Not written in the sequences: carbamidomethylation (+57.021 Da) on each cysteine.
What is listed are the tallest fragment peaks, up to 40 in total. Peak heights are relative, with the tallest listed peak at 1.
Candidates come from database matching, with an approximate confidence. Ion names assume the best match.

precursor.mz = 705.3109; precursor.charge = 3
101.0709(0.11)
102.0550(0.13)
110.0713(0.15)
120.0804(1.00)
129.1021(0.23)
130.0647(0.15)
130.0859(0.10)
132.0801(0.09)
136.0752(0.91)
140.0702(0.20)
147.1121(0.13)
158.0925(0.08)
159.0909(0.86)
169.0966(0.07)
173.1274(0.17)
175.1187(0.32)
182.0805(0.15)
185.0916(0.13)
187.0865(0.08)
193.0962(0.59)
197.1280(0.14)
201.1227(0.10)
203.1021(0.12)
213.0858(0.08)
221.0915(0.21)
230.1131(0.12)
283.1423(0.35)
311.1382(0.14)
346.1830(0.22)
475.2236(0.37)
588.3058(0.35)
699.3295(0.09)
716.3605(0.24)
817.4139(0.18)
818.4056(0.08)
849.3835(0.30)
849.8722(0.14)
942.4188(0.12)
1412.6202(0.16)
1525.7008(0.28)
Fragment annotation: 175.1187 is y1 +R | 346.1830 is y3 +GN | 475.2236 is y4 +E | 588.3058 is y5 +L | 716.3605 is y6 +Q | 817.4139 is y7 +T | 1412.6202 is y12 | 1525.7008 is y13 +L | 849.3835 is y15++ +GD | 942.4188 is y16++ +W | 158.0925 is y1-NH3 | 699.3295 is y6-NH3 | 213.0858 is b2-H2O | 102.0550 is a1 | 203.1021 is a2 | 230.1131 is int TQ | 101.0709 is Imm-Q | 159.0909 is Imm-W
Candidate sequences:
1. ETWGDLTDDEITQLEGNR with a sodium ion in place of a proton (+21.982 Da) (unlocalised): 90%

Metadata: Peptides were generated by digestion with trypsin. Instrument = Q Exactive. Fragments with a clear isotope pattern were recalculated as singly charged ions.